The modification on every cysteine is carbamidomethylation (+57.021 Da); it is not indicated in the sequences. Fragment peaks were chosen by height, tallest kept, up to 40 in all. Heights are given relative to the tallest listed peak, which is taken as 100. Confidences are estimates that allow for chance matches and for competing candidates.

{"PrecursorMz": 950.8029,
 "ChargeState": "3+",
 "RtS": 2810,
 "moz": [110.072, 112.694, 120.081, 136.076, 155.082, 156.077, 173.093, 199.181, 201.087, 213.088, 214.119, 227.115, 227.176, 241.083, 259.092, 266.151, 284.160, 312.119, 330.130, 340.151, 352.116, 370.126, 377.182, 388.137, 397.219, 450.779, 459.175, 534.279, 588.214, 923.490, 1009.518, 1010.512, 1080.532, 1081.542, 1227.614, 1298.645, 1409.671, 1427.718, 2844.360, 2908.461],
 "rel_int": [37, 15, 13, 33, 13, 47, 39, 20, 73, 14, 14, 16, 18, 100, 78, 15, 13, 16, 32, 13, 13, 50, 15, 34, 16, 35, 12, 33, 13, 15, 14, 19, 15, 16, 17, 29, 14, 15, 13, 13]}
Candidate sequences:
1. AEEEEVGGVQPVSIQAFASSSTLHGLAH: 90%
Chemical formula: C123H192N34O44 | Calculated monoisotopic mass: 2849.3832 Da | Precursor error: +1.3 ppm | From protein: Acid-sensing ion channel 1 (ASIC1, P78348) | Protein's organism: Homo sapiens | Measured neutral mass: 2849.387 Da | Residues whose order the peaks leave open: A1-E2, V6-Q15, S19-L23, G25-L26
Peaks accounted for: immonium H = 110.072, immonium F = 120.081, y1+ = 156.077, a2+ = 173.093, b2+ = 201.087, int(VGG) = 214.119, y2+ = 227.115, int(EE-H2O) = 241.083, int(EE) = 259.092, int(PVS-H2O) = 266.151, int(PVS) = 284.160, b3-H2O+ = 312.119, b3+ = 330.130, int(EEE-H2O) = 370.126, int(AFAS) = 377.182, int(EEE) = 388.137, y4+ = 397.219, b4+ = 459.175, y5+ = 534.279, b5+ = 588.214, y10+ = 1009.518, y11+ = 1080.532, y11+ iso1 = 1081.542, y12+ = 1227.614, y13+ = 1298.645, y14-NH3+ = 1409.671

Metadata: Organism(s): Homo sapiens. Fragmentation used: HCD.